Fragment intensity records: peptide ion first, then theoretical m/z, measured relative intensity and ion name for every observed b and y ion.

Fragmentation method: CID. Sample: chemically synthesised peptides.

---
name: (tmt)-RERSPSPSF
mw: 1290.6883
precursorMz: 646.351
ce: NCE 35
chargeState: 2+
mass_to_charge: [563.812,515.314,520.296,350.171,777.389,386.271,906.432,621.288,534.256,453.719,471.770,437.203,671.415,428.254,253.118,758.447,855.500,942.532]
i: [100,74,65,47,44,37,37,33,26,21,19,16,16,12,9,9,2,2]
assignment: ["b8++","b2","b7++","y3","y7","b1","y8","y6","y5","y8++","b6++","y4","b3","b5++","y2","b4","b5","b6"]

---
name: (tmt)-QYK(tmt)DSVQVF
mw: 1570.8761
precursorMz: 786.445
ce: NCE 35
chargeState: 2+
mass_to_charge: [654.372,703.906,497.292,590.342,540.808,1179.677,993.577,1214.662,358.229,1051.599,521.292,878.550,1080.609,1307.736]
i: [100,52,37,14,7,5,4,3,2,2,1,1,1,1]
assignment: ["b7++","b8++","b4++","b6++","b5++","b6","b4","y8","b1","y7","b2","b3","b5","b7"]

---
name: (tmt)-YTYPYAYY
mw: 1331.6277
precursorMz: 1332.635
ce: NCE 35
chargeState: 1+
mass_to_charge: [988.498,1151.561,657.345,917.461,494.281,676.298,393.234,754.397,839.361,940.409]
i: [100,97,74,46,21,9,7,6,6,1]
assignment: ["b6","b7","b3","b5","b2","y5","b1","b4","y6","y7"]

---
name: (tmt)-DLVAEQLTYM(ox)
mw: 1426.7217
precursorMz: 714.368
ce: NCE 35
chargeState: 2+
mass_to_charge: [1099.620,998.572,1262.683,329.117,671.307,885.488,757.429,430.164,557.350,628.387,543.248,345.197,871.387,800.349,1083.539,458.281,970.455]
i: [100,92,65,62,62,54,50,42,35,35,31,27,27,19,12,8,8]
assignment: ["b8","b7","b9","y2","y5","b6","b5","y3","b3","b4","y4","b1","y7","y6","y9","b2","y8"]

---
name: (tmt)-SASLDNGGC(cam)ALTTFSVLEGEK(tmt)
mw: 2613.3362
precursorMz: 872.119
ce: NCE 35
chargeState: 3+
mass_to_charge: [562.340,691.382,376.276,804.466,842.445,505.318,1275.620,990.567,1137.635,475.271,703.382,817.425,1162.536,903.535,588.355,1376.668,931.468,956.488,1091.499,569.321,670.369,762.430,899.466,1477.715,1070.543,1149.578,1238.683,1624.784,619.845,1014.001,1114.059,1339.731,1452.815,1810.884,317.202,388.239,495.787,1683.882]
i: [100,61,57,35,28,27,26,22,14,12,12,12,12,11,8,8,7,7,7,5,5,5,5,5,4,4,4,4,3,3,3,3,3,3,1,1,1,1]
assignment: ["y3","y4","y1","y5","y13++","y2","b11","y7","y8","b3","b5","b6","b10","y6","b4","b12","b8","y16++","b9","y8++","y10++","y12++","y15++","b13","y18++","y20++","y9","b14","y9++","y17++","y19++","y10","y11","b16","b1","b2","y7++","y13"]

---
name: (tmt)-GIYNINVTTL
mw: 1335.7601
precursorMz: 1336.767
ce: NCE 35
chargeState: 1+
mass_to_charge: [1003.577,904.509,1104.625,790.466,677.382,1205.673,563.339,400.276]
i: [100,72,52,42,40,33,10,3]
assignment: ["b7","b6","b8","b5","b4","b9","b3","b2"]

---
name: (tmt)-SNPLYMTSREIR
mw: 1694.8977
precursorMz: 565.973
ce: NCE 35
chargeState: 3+
mass_to_charge: [704.858,288.203,431.245,761.426,640.337,641.382,804.445,175.119,633.337,528.298,690.359,317.202,417.246,446.737,935.486]
i: [100,30,17,16,14,12,5,4,3,2,2,1,1,1,1]
assignment: ["b10++","y2","b2","y6","b9++","b4","b5","y1","y10++","b3","y11++","b1","y3","y7++","b6"]

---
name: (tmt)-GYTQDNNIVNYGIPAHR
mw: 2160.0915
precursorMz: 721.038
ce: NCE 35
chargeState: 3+
mass_to_charge: [480.268,650.373,927.480,1026.548,1022.474,1135.558,813.437,1234.627,679.361,794.388,684.363,593.352,551.303,464.243,513.778,908.431,450.255,993.997,312.178,570.320,627.341,1348.669,383.215,1139.632,1568.754,937.961]
i: [100,43,41,31,27,20,19,13,12,11,10,8,7,6,6,6,5,4,3,3,3,3,2,2,2,1]
assignment: ["y4","y6","y8","y9","b7","b8","y7","b9","b4","b5","y12++","y5","b3","y8++","y9++","b6","b2","b16++","y2","y10++","y11++","b10","y3","y10","b12","y16++"]

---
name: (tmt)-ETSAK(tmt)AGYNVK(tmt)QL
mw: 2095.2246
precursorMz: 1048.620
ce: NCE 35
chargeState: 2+
mass_to_charge: [983.072,919.043,975.588,869.517,1121.652,818.993,617.418,830.530,1479.821,739.958,775.477,993.593,1266.709,1380.752,690.880,460.260,618.330,1103.646,1478.910,716.487,547.292,633.858,1549.947,359.213,1738.026,1636.979,561.329,1050.615]
i: [100,87,35,34,26,23,20,19,19,14,10,9,9,9,8,7,7,7,7,6,5,5,5,4,4,3,2,2]
assignment: ["b12++","b11++","b5","y12++","y8","y11++","y3","y5","b10","y9++","y10++","y6","b8","b9","b9++","b2","b4","b7","y9","y4","b3","b8++","y10","b1","y12","y11","y8++","y7"]

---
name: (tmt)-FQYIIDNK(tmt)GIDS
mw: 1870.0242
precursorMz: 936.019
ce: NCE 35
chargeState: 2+
mass_to_charge: [883.498,1009.556,862.483,825.985,769.443,781.445,668.361,505.297,894.529,1090.594,740.932,977.510,1203.678,377.239,1366.742,748.440,1123.599,1494.800]
i: [100,37,27,15,12,12,11,8,8,8,7,7,6,4,4,3,2,2]
assignment: ["b11++","b6","y6","b10++","b9++","b4","b3","b2","b5","y8","b8++","y7","y9","b1","y10","y5","b7","y11"]